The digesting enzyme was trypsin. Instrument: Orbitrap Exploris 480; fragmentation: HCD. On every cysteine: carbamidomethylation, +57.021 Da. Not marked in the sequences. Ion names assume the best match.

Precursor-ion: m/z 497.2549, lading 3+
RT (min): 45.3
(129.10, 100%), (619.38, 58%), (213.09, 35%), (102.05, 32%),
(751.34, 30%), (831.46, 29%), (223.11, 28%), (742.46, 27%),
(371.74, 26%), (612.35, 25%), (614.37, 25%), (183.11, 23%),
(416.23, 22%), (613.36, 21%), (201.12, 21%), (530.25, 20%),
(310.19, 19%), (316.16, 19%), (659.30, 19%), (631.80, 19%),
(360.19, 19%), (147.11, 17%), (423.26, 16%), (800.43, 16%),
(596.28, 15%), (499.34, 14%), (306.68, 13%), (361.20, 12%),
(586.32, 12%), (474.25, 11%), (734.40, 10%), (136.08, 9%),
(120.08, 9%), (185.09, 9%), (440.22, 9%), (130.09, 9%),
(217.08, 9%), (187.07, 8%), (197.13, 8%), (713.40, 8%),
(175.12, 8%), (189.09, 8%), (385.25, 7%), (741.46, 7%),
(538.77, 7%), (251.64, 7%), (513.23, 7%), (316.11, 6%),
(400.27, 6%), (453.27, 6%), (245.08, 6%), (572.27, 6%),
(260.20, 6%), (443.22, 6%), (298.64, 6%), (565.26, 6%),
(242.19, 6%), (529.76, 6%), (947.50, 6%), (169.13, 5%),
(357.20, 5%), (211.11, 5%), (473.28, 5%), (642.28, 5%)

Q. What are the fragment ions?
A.
147.11  y1
260.20  y2
423.26  y3
619.38  y5
310.19  y5^2
734.40  y6
831.46  y7
416.23  y7^2
217.08  b2
530.25  b5
659.30  b6
129.10  y1-H2O
130.09  y1-NH3
242.19  y2-H2O
513.23  b5-NH3
642.28  b6-NH3
189.09  a2
360.19  internal PVY
443.22  internal KNAE
473.28  internal PVYI
572.27  internal PDPVY
102.05  imm. E
136.08  imm. Y

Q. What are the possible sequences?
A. TDKNAEPDPVYIK (confident, 99%)
Apparently also in the isolation window: EVADEFSTPDKPR/3 at m/z 497.57, with y1 175.12, y3 400.27, y5 612.35, y6 713.40, y7 800.43